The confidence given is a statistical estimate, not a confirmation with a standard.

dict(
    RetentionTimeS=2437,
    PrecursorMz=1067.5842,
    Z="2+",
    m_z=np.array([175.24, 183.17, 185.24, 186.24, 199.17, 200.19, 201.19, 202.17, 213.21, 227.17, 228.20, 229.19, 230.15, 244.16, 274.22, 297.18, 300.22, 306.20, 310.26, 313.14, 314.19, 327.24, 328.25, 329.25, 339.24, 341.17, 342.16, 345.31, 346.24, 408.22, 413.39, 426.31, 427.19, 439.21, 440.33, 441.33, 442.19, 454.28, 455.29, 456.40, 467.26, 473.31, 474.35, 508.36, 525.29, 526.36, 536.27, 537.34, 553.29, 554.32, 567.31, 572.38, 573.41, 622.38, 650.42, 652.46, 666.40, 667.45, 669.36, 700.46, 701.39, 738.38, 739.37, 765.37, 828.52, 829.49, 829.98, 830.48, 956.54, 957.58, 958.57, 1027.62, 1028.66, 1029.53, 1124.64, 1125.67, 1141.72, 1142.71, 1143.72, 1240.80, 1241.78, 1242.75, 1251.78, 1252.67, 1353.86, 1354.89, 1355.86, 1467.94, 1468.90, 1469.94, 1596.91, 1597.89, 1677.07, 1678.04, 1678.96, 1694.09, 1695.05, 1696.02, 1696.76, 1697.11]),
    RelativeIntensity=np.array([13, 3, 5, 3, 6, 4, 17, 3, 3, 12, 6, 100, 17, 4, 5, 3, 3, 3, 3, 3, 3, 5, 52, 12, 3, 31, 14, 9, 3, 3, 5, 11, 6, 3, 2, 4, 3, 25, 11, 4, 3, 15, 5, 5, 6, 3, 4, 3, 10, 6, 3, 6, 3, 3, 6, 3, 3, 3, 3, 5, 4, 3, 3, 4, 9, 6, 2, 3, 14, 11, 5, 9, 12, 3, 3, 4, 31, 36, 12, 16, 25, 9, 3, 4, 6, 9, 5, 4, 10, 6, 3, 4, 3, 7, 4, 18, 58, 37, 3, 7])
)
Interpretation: VEVLPENLVNAQQQVQAVR - firm
Mods: none; Molecular formula: C92H156N28O30; Error: -0.2 ppm; Intensity explained: 39%; Cleavages seen: 17 of 18; Observed mass: 2133.154 Da; Termini: one end was not made by the enzyme; Order taken from the database: V1-E2
Annotated peaks: b2 229.19; b3 328.25; y10 1141.72; y15 1694.09; a2 201.19; y11 1240.80; y4 473.31; y8 956.54; y1 175.24; y3 345.31; y9 1027.62; y7 828.52; y5 572.38; y12 1353.86; y2 274.22; y6 700.46; y4 isotope 474.35; y3-H2O 327.24; a4 413.39; b4 441.33; y13 1467.94; y10-NH3 1124.64; b3-H2O 310.26; y5 isotope 573.41; b6 667.45; a3 300.22; y14 1596.91

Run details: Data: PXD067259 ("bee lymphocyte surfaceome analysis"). In terms of species, the sample is from Apis mellifera. Sample conditions: material: hemocytes; extract: cell-surface tryptic shaving peptides. Proteins were subjected to digestion with trypsin. Instrument: Orbitrap Exploris 240; fragmentation: HCD. Fragment tolerance: 0.5 m/z.